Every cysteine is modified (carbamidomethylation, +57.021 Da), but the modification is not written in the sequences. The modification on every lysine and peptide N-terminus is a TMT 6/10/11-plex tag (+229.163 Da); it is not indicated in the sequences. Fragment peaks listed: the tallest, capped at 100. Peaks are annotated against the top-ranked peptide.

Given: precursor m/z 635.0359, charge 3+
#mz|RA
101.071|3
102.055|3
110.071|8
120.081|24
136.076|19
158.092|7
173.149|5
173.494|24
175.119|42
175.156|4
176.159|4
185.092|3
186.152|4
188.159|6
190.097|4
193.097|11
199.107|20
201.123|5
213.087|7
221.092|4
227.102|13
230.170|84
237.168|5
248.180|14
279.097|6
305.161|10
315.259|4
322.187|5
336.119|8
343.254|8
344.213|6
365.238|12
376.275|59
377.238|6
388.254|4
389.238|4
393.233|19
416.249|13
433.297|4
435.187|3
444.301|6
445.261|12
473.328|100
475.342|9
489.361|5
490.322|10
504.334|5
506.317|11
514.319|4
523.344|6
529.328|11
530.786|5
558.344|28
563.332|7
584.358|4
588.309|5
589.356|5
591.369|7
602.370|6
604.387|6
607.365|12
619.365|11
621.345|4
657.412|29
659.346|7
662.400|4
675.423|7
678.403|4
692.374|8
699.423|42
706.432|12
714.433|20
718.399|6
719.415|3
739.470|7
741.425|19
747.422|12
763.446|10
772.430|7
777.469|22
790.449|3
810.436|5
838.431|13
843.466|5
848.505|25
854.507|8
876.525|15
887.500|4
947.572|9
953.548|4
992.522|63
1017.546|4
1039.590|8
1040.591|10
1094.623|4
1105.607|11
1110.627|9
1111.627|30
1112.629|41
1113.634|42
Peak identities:
376.275 → y1 +K
473.328 → y2 +P
237.168 → y2^2+
602.370 → y3 +E
699.423 → y4 +P
344.213 → b1 +N
445.261 → b2 +T
558.344 → b3 +L
657.412 → b4 +V
714.433 → b5 +G
992.522 → b7 +YD
1105.607 → b8 +L
584.358 → y3-H2O
336.119 → int GYD
435.187 → int VGYD
102.055 → imm E
136.076 → imm Y
230.170 → whole tag
Rank 1: NTLVGYDLVPEPK (confidence 0.99)
PTMs: only the fixed ones
Monoisotopic mass: 1902.0868 Da
Error: -0.5 ppm
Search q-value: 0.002
Organism: Sus scrofa
Specificity: one end was not made by the enzyme
Order not fixed by the main ion series: Y6-D7

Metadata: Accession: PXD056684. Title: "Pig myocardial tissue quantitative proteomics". Sample: Sus scrofa domesticus. Experimental condition: strain: Large White; material: myocardial tissue. Digestion: trypsin. Instrument and fragmentation method: Orbitrap Fusion, HCD.